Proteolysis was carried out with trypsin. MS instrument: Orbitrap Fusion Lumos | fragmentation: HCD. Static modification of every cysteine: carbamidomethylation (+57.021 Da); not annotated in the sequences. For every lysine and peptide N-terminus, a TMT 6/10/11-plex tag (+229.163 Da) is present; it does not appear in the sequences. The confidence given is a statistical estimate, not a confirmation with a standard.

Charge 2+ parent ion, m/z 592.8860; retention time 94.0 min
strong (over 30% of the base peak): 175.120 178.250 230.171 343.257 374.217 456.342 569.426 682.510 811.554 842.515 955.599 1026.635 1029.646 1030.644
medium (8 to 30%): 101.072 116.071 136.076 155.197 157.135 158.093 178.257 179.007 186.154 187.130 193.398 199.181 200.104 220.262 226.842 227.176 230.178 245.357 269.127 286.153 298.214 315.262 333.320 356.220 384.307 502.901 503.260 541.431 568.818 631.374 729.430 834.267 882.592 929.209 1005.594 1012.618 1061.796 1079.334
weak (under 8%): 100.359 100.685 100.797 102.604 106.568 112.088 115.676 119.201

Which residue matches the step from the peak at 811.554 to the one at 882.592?
The spacing of 71.038 matches alanine (A), whose residue mass is 71.037.

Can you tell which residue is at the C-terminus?
Arginine (R).

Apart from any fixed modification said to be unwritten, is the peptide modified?
No, none.

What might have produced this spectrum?
LLIIEAQR
ID confidence: 0.99

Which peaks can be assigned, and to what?
175.120 = y1; 374.217 = y3; 503.260 = y4; 729.430 = y6; 842.515 = y7; 343.257 = b1; 456.342 = b2; 569.426 = b3; 682.510 = b4; 811.554 = b5; 882.592 = b6; 158.093 = y1-NH3; 286.153 = y2-NH3; 315.262 = a1; 541.431 = a3; 199.181 = int LI-CO; 200.104 = int AQ; 227.176 = int LI; 356.220 = int IIE; 101.072 = immonium Q; 112.088 = immonium R-NH3; 230.171 = whole tag

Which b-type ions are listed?
b1, b2, b3, b4, b5 and b6.

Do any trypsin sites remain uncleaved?
No missed sites.